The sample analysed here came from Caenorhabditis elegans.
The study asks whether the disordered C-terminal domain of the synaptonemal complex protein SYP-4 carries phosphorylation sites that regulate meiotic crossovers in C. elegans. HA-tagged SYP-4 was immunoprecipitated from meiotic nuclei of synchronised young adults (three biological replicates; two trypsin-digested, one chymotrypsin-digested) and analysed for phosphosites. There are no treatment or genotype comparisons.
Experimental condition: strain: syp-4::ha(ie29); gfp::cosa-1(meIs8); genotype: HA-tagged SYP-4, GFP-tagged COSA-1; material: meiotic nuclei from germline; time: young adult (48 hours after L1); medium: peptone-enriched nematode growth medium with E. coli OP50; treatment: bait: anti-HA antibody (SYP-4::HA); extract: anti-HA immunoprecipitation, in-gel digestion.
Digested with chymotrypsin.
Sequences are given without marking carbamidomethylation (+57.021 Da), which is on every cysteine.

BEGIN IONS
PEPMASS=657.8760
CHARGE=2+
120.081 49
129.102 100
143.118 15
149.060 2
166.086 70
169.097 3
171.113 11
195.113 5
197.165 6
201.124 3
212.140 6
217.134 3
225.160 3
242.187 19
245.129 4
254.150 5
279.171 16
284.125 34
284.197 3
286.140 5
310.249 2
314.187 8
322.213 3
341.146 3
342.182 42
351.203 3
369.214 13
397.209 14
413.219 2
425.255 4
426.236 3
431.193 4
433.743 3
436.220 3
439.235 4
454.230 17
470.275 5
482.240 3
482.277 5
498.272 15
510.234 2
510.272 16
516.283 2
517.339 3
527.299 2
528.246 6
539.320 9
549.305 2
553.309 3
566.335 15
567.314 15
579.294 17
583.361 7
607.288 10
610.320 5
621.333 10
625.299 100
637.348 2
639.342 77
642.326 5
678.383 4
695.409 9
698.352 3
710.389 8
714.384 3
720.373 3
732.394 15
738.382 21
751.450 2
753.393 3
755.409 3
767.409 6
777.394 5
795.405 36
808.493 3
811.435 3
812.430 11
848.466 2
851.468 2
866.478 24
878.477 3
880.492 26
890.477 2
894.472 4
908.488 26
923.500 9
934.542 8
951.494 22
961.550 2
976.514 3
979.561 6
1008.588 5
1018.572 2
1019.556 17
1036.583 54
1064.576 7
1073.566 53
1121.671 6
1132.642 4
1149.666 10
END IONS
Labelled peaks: 166.086 -> y1 | 279.171 -> y2 | 732.394 -> y7 | 976.514 -> y9 | 1073.566 -> y10 | 242.187 -> b2 | 583.361 -> b5 | 751.450 -> b7 | 866.478 -> b8 | 433.743 -> b8++ | 979.561 -> b9 | 1036.583 -> b10 | 1149.666 -> b11 | 714.384 -> y7-H2O | 225.160 -> b2-NH3 | 322.213 -> b3-NH3 | 566.335 -> b5-NH3 | 848.466 -> b8-H2O | 961.550 -> b9-H2O | 1018.572 -> b10-H2O | 1019.556 -> b10-NH3 | 1132.642 -> b11-NH3 | 1008.588 -> a10 | 1121.671 -> a11 | 284.125 -> internal-PAD | 284.197 -> internal-IGL | 286.140 -> internal-DIG | 342.182 -> internal-PPF | 397.209 -> internal-PADI | 413.219 -> internal-PFPA | 431.193 -> internal-FPAD | 439.235 -> internal-PPFP | 454.230 -> internal-PADIG | 470.275 -> internal-KPPF | 510.272 -> internal-PPFPA | 528.246 -> internal-PFPAD | 567.314 -> internal-PADIGL | 625.299 -> internal-PPFPAD | 120.081 -> imm F
Hits:
* LKPPFPADIGLF	0.98
Modifications: none; Calculated mass: 1313.7384 Da; Error: -0.7 ppm; Bond coverage: 8 of 11; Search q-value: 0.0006; Protein match: NADH dehydrogenase [ubiquinone] flavoprotein 1, mitochondrial (nuo-1, Q17880); Position in protein: 236-247; Protein's organism: Caenorhabditis elegans; Peptide ends: one end was not made by the enzyme; Order taken from the database: L1-K2, P4-F5, P6-A7